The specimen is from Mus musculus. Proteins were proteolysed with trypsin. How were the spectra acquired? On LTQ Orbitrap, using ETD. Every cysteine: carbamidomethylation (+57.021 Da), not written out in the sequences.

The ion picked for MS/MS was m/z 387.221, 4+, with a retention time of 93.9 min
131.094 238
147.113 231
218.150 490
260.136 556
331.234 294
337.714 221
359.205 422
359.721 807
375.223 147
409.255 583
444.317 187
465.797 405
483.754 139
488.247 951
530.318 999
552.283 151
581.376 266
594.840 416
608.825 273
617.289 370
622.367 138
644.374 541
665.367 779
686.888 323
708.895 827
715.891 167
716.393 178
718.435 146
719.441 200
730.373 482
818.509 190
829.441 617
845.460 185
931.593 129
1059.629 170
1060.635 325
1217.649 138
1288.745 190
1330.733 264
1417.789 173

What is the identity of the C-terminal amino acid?
Lysine (K)

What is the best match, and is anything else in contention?
  VTLLHHVLEEVEK, confident

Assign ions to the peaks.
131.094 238 z1
147.113 231 y1
218.150 490 c2
260.136 556 z2
331.234 294 c3
337.714 221 unknown
359.205 422 z3
359.721 807 c6²⁺
375.223 147 y3
409.255 583 c7²⁺
444.317 187 c4
465.797 405 c8²⁺
483.754 139 z8²⁺
488.247 951 z4
530.318 999 c9²⁺
552.283 151 z9²⁺
581.376 266 c5
594.840 416 c10²⁺
608.825 273 z10²⁺
617.289 370 z5
622.367 138 unknown
644.374 541 c11²⁺
665.367 779 z11²⁺
686.888 323 unknown
708.895 827 c12²⁺
715.891 167 z12²⁺
716.393 178 z12²⁺ 13C
718.435 146 c6
719.441 200 unknown
730.373 482 z6
818.509 190 unknown
829.441 617 z7
845.460 185 y7
931.593 129 unknown
1059.629 170 c9
1060.635 325 unknown
1217.649 138 z10+H
1288.745 190 unknown
1330.733 264 z11+H
1417.789 173 unknown

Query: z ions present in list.
z1, z2, z3, z4, z5, z6, z7, z8, z9, z10, z11 and z12.

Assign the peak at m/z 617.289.
Ion z5 is the peak at m/z 617.289: the last 5 residues (EEVEK), charge 1+.

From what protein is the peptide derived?
Inverted formin-2 (Inf2, Q0GNC1), residues 831 to 843.